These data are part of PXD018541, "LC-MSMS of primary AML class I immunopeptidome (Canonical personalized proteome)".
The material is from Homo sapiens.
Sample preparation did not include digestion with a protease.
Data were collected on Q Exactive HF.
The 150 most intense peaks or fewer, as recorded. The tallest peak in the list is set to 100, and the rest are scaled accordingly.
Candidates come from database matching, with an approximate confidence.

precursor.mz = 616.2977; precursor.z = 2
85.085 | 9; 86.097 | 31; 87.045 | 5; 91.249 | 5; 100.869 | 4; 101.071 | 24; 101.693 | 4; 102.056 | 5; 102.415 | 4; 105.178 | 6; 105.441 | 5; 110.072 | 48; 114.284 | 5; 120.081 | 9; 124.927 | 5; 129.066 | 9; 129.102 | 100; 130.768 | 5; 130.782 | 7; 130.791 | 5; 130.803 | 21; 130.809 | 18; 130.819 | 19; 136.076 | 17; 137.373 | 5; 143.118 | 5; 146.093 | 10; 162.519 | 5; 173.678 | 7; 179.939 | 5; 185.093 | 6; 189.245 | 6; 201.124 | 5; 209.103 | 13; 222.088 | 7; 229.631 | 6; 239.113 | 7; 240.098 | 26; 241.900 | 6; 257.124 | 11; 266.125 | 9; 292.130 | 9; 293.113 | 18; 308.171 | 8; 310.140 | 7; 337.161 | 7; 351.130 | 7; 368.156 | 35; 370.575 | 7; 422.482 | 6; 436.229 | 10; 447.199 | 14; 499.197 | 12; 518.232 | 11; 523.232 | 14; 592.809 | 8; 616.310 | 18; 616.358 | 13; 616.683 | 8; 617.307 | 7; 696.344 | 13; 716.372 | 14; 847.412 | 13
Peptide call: QQQMVVAHQY
Assignment confidence: very strong, 99%
Other candidates: none found
PTMs: none
Elemental formula: C53H82N16O16S
Precursor mass error: -0.6 ppm
Explained intensity: 40%
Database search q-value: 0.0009
Source protein: Tensin-3 (TNS3, Q68CZ2)
Location: 592-601
Peaks accounted for: 310.14 (y2), 447.20 (y3), 518.23 (y4), 716.37 (y6), 847.41 (y7), 257.12 (b2), 292.13 (y2-H2O), 293.11 (y2-NH3), 239.11 (b2-H2O), 240.10 (b2-NH3), 368.16 (b3-NH3), 499.20 (b4-NH3), 696.34 (b6-H2O), 101.07 (a1), 308.17 (int(VAH)), 337.16 (int(AHQ)), 436.23 (int(VAHQ)), 110.07 (imm H), 136.08 (imm Y)